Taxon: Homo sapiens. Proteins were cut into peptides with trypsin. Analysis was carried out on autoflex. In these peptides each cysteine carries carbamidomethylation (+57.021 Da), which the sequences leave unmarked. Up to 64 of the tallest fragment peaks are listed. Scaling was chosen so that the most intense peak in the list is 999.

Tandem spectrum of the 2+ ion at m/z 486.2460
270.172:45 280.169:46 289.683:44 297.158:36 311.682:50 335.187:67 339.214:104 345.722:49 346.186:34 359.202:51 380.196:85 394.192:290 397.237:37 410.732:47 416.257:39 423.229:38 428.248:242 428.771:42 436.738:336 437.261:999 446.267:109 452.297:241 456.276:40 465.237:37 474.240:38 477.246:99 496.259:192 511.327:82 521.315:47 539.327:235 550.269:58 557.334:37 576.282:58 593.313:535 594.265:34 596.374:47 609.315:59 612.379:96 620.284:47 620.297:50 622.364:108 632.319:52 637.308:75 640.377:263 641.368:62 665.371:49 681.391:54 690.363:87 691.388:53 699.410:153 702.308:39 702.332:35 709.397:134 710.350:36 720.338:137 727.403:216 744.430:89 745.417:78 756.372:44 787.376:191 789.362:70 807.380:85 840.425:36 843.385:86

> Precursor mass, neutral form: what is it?
Result 970.477 Da; calc: (m/z − 1.00728) × 2.

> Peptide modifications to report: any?
Yes, namely phosphorylation on S3.

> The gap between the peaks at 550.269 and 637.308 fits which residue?
gap=87.039; residue=serine (S); residue mass=87.032

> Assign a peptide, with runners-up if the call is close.
RLS[+79.9663]LSTSK
Certainty: good, 90%
Other candidates: RLSLS[+79.9663]TSK (speculative, 5%)
The peaks do not settle the modification site.

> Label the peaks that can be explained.
p-H3PO4^2 437.261, b_6-H3PO4 640.377, b_4-H3PO4 452.297, b_5-H3PO4 539.327, b_7-H3PO4 727.403, b_6-H2O 720.338, b_3-H3PO4 339.214, p-H2O^2 477.246, b_7-H2O 807.380, b_5 637.308, y_3 335.187, a_5 609.315, b_4 550.269, b_5-NH3 620.284, b_5-H3PO4^2 270.172, y_6 702.308